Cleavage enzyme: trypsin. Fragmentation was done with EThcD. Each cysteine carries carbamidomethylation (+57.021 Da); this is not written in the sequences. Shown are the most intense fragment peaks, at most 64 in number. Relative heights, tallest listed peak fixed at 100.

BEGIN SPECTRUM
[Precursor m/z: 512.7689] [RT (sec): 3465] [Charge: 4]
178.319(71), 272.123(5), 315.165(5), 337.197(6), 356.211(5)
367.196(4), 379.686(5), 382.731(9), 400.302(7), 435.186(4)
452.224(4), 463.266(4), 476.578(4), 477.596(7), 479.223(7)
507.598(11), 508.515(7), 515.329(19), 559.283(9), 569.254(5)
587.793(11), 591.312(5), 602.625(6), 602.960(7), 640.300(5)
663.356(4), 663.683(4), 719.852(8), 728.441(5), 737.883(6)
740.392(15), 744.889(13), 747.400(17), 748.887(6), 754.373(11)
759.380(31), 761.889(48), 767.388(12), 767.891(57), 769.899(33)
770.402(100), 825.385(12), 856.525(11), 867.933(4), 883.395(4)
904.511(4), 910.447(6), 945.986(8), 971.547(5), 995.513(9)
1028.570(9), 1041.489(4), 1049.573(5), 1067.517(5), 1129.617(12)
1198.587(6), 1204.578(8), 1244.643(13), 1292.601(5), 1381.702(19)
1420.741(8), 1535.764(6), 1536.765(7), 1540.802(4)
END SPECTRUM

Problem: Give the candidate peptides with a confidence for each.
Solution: ILRDNVYGTLEEDAQRR - 0.99

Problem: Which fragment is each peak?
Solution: c4 = 515.329; z14 2+ = 825.385; y10 2+ = 587.793; y9 2+ = 559.283; c16 2+ = 945.986; c12 = 1420.741; c3 = 400.302; c13 isotope = 1536.765; z15 3+ isotope = 602.960; precursor-NH3 4+ = 508.515; c13 = 1535.764; z15 3+ = 602.625; z5 2+ = 315.165; c6 = 728.441; c9 = 1049.573; z6 2+ = 379.686; b6 2+ = 356.211; c15 2+ = 867.933

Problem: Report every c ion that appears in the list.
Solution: c3, c4, c6, c9, c12, c13, c15 and c16.